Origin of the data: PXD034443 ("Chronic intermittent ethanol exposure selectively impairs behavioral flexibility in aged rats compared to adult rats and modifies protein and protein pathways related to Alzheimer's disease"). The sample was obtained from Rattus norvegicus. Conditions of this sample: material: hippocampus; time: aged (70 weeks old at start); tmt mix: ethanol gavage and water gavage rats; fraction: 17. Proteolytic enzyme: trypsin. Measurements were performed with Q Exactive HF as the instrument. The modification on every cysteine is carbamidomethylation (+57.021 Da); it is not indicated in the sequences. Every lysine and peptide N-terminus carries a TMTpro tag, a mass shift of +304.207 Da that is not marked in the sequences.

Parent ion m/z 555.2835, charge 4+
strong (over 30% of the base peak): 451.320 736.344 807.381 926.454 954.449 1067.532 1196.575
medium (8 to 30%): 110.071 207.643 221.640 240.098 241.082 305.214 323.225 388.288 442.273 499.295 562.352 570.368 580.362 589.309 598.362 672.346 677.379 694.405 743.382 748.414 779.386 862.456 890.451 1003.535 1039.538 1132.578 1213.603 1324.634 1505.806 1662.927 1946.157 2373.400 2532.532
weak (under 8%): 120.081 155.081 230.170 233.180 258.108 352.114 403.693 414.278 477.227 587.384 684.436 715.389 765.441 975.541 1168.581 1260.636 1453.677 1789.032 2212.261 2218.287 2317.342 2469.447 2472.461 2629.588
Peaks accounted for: H immonium 110.071, F immonium 120.081, b1++ 221.640, internal EQ-H2O 240.098, internal EQ 258.108, whole tag 305.214, a1 414.278, b1 442.273, y1 451.320, y2-H2O 562.352, y2 580.362, b2 589.309, b3-CH4SO 672.346, y3-NH3 677.379, y3 694.405, b3 736.344, b4-CH4SO 743.382, y4-NH3 748.414, y4 765.441, a4 779.386, b4 807.381, b5-CH4SO 890.451, a5 926.454, b5 954.449, b6-CH4SO 1003.535, a6 1039.538, b6 1067.532, b7-CH4SO 1132.578, a7 1168.581, b7 1196.575, b8-CH4SO 1260.636, b8 1324.634, b9 1453.677
Match: HM[+15.9949]M[+15.9949]AFIEQEANEK
Confidence: 99%
Not ruled out: none
Precursor mass error: -0.3 ppm; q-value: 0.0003; Precursor neutral mass: 2217.105 Da; Residues the ladder does not order: none